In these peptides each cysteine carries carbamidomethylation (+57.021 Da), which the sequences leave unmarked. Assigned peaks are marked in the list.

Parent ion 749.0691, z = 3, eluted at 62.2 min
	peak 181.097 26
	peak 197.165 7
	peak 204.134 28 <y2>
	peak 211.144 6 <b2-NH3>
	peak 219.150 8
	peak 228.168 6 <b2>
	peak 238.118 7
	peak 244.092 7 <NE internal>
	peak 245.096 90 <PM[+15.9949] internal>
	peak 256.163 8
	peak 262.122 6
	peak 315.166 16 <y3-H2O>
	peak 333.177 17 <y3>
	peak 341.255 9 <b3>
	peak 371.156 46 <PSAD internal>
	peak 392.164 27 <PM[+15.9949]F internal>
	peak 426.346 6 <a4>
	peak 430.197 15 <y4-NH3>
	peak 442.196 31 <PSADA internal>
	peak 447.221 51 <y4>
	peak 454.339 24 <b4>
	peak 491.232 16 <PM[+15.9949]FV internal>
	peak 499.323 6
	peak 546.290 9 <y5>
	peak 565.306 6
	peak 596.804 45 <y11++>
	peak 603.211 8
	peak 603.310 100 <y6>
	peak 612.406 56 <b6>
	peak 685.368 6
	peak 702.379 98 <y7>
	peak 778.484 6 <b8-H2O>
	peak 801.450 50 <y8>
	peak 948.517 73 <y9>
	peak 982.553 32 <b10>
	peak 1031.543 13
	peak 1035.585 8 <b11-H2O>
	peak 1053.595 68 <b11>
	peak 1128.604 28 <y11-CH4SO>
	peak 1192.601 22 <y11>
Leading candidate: KVIISAPSADAPM[+15.9949]FVVGVNEGK
Posterior probability: 99%
Chemical formula: C100H165N25O31S
Calculated mass: 2244.1824 Da
Precursor mass error: +1.4 ppm
Intensity explained: 91%
Backbone bonds with an ion: 14 of 21
Protein match: Glyceraldehyde-3-phosphate dehydrogenase (DPMN_123012, A0A9D4GTI0)
Location: 118-139
Taxon: Dreissena polymorpha
Order not fixed by the main ion series: K1-V2, S5-A6, P7-D10, P12-M13, G21-K22

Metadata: In terms of species, the sample is from Dreissena polymorpha. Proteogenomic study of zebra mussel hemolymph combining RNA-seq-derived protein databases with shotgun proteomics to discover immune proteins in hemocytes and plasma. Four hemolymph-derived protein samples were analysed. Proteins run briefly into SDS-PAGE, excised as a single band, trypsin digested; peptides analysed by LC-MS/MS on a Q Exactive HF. Protease: trypsin.